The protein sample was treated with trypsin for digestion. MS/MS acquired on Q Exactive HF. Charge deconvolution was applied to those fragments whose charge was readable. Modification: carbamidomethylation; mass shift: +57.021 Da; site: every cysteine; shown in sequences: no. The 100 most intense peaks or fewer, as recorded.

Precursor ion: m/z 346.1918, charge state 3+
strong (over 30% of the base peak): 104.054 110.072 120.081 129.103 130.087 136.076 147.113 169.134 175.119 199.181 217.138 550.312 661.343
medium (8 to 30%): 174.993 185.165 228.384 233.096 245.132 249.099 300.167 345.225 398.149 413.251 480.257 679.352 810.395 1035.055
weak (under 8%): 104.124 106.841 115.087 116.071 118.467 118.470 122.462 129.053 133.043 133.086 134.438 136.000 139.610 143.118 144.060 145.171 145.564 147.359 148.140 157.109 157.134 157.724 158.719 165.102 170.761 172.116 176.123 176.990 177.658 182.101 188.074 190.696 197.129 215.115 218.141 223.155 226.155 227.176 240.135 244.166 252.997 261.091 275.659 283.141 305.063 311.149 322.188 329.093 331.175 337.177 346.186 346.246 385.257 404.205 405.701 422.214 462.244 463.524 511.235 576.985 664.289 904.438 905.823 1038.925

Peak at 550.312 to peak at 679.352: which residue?
The spacing comes out at 129.040. That corresponds to glutamate (E), residue mass 129.043.

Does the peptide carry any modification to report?
Yep: oxidation on H7.

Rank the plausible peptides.
ILMEHIH[+15.9949]K
Probability correct: 0.90

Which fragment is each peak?
129.103: y1-H2O+, 147.113: y1+, 130.087: y1-NH3+, 550.312: y4+, 199.181: a2+, 104.054: Imm-M, 110.072: Imm-H, 661.343: y5-H2O+, 413.251: y3+, 810.395: y6+, 300.167: y2+, 679.352: y5+, 398.149: internal-MEH, 283.141: y2-NH3+, 331.175: y5-H2O++, 405.701: y6++, 275.659: y4++, 404.205: internal-HIH[+15.9949], 511.235: internal-LMEH, 462.244: y7++, 227.176: b2+

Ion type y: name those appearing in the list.
y1, y2, y3, y4, y5, y6 and y7.